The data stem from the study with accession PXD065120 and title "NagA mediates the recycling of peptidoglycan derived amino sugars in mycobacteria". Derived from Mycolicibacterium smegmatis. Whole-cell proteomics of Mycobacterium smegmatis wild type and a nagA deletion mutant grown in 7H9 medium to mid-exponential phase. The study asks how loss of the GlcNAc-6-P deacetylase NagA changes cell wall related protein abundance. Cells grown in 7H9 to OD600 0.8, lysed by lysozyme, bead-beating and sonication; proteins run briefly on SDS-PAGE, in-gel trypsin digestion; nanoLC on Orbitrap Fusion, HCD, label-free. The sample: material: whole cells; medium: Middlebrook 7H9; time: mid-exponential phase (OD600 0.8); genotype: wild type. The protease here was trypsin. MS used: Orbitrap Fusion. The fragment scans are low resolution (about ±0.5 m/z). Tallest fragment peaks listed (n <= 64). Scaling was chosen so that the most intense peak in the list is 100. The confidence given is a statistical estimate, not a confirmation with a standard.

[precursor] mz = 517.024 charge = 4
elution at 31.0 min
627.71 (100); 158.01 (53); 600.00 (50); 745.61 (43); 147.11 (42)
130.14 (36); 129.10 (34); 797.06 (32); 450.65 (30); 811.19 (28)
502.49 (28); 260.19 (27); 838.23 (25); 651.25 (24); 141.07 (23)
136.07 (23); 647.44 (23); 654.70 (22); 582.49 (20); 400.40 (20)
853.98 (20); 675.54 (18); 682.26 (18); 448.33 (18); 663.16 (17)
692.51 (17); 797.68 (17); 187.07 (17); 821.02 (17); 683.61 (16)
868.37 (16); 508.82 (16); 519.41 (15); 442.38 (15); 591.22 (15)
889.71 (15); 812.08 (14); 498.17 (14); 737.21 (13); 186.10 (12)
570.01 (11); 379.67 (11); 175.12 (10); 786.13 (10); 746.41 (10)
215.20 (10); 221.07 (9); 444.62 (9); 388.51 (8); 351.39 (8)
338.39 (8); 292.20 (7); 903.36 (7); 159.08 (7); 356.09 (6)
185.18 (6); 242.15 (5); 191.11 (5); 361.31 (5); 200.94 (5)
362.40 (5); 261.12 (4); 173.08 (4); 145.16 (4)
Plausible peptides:
#1 NAPLTRPRPGHADYAGMLK [confident]
Mods: none; Molecular formula: C90H145N29O25S; Calculated mass: 2064.0687 Da; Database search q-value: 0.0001; Protein: Chorismate synthase (aroC, A0QWQ9); Protein's organism: Mycolicibacterium smegmatis
Annotation: 129.10 -> y1-H2O | 136.07 -> immonium Y | 147.11 -> y1 | 158.01 -> a2 | 186.10 -> b2 | 242.15 -> y2-H2O | 260.19 -> y2 | 448.33 -> y4 | 502.49 -> b9^2 | 519.41 -> y5 | 627.71 -> y17^3 | 651.25 -> y18^3 | 682.26 -> y6 | 683.61 -> b13-H2O^2 | 692.51 -> b13^2 | 797.06 -> y7 | 838.23 -> b16^2 | 868.37 -> y8 | 903.36 -> b17^2